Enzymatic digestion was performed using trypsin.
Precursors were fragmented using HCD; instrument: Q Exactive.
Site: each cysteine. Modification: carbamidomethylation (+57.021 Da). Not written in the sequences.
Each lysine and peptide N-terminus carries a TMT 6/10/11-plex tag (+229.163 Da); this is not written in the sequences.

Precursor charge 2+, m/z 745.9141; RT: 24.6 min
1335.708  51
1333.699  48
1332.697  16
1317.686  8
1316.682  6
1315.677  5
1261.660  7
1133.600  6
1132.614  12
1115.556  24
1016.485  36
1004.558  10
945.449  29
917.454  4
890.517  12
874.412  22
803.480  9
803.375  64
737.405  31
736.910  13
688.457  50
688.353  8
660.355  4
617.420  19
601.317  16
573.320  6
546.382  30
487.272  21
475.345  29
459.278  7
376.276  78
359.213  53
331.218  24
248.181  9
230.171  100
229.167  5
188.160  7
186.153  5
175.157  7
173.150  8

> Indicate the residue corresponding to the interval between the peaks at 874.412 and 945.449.
Gap: 71.037 | Match: alanine (A) | Residue mass: 71.037

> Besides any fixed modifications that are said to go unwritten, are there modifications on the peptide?
No modification to report.

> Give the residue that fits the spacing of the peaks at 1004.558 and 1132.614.
gap=128.056; residue=glutamine (Q); residue mass=128.059

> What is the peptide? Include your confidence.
{"EQNSDAAAVK": "99%"}

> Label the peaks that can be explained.
376.28,y1 +K
475.35,y2 +V
546.38,y3 +A
617.42,y4 +A
688.46,y5 +A
803.48,y6 +D
890.52,y7 +S
1004.56,y8 +N
1132.61,y9 +Q
359.21,b1 +E
487.27,b2 +Q
601.32,b3 +N
688.35,b4 +S
803.38,b5 +D
874.41,b6 +A
945.45,b7 +A
1016.49,b8 +A
1115.56,b9 +V
331.22,a1
459.28,a2
573.32,a3
660.36,a4
917.45,a7
736.91,precursor-H2O++
737.41,precursor-NH3++
230.17,whole tag